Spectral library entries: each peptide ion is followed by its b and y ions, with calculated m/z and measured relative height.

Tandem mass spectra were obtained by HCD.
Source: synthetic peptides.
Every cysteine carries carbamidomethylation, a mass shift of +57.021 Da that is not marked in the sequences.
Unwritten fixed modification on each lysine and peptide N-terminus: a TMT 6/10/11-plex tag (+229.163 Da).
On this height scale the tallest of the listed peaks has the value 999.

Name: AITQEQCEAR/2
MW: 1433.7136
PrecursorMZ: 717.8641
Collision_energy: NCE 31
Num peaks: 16
175.119 460 y1
246.156 999 y2
301.207 719 b1
414.291 699 b2
515.339 260 b3
643.398 290 b4
663.288 500 y5
772.440 599 b5
792.331 180 y6
900.499 480 b6
920.389 240 y7
1021.437 859 y8
1060.529 230 b7
1134.521 779 y9
1189.572 739 b8
1260.609 300 b9

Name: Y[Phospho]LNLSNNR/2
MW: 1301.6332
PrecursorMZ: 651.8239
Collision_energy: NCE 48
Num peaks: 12
175.119 999 y1
289.162 100 y2
403.205 80 y3
473.200 529 b1
490.237 160 y4
586.284 180 b2
603.321 130 y5
700.327 769 b3
717.364 50 y6
813.411 90 b4
830.448 60 y7
1014.486 50 b6

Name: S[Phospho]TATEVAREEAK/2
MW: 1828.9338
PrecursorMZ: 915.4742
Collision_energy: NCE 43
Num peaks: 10
376.276 999 y1
397.169 90 b1
447.313 879 y2
498.216 100 b2
516.306 190 y7 2+
576.355 450 y3
705.398 500 y4
932.536 100 y6
1031.605 280 y7
1160.647 110 y8

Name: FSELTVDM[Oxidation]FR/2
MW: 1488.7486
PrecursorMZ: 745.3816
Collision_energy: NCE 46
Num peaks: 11
175.119 729 y1
322.187 310 y2
377.239 360 b1
449.229 10 y7 2+
464.271 300 b2
469.223 40 y3
593.313 999 b3
706.397 450 b4
807.445 310 b5
906.513 40 b6
1021.540 160 b7

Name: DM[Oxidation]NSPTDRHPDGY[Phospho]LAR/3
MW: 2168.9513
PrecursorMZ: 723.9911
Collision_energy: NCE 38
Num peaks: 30
175.119 829 y1
246.156 100 y2
345.197 370 b1
359.240 50 y3
436.189 80 y7 2+
492.233 20 b2
504.719 90 y8 2+
581.772 240 b8 2+
582.769 839 y9 2+
602.270 20 y4
606.275 50 b3
640.283 50 y10 2+
650.301 130 b9 2+
659.291 999 y5
693.307 110 b4
698.827 20 b10 2+
739.333 150 y12 2+
756.341 180 b11 2+
774.318 120 y6
782.849 60 y13 2+
839.870 80 y14 2+
871.371 609 y7
891.408 40 b6
906.367 40 b13 2+
913.388 30 y15 2+
962.909 20 b14 2+
998.427 40 b15 2+
1006.435 90 b7
1008.430 190 y8
1164.531 20 y9